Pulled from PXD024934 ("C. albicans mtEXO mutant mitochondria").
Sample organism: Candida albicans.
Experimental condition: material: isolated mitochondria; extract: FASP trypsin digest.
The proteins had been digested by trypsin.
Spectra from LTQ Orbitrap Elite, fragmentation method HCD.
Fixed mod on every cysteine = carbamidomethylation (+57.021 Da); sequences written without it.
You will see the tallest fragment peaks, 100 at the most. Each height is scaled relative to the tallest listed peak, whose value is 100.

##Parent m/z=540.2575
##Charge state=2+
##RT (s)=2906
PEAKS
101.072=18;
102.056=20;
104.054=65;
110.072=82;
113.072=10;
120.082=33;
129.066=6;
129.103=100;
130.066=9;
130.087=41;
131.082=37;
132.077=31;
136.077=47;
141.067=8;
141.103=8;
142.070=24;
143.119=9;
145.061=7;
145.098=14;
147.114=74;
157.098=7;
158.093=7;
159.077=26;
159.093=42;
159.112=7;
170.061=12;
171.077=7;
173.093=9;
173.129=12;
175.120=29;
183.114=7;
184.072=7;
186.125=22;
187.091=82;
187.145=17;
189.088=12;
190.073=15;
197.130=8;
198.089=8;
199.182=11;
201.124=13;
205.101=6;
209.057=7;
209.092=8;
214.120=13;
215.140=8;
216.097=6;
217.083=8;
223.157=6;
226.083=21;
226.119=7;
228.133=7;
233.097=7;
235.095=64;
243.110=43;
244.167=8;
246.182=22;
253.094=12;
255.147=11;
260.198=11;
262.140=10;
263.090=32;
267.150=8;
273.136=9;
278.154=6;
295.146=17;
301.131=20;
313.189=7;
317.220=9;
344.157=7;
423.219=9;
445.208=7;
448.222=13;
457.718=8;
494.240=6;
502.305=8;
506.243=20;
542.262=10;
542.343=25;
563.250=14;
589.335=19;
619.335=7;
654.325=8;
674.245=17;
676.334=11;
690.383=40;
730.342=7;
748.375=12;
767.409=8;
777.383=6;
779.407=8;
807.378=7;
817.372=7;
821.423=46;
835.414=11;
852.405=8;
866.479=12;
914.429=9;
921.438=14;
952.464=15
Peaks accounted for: 147.114 (y1), 262.140 (y2), 448.222 (y3), 563.250 (y4), 676.334 (y5), 777.383 (y6), 921.438 (y8), 159.077 (b2), 216.097 (b3), 129.103 (y1-H2O), 130.087 (y1-NH3), 141.067 (b2-H2O), 198.089 (b3-H2O), 131.082 (a2), 159.093 (W immonium)
Call: ASGSTLDWDK (confidence 99%)
Modifications: none
Chemical formula: C46H70N12O18
Theoretical neutral mass: 1078.4931 Da
Mass error: +6.8 ppm
Bonds covered: 8 of 9
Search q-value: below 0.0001
Protein match: UTP--glucose-1-phosphate uridylyltransferase (UGP1, Q59KI0)
Residues: 68-77
Organism: Candida albicans
Measured neutral mass: 1078.500 Da
Stretches of unproven order: A1-S2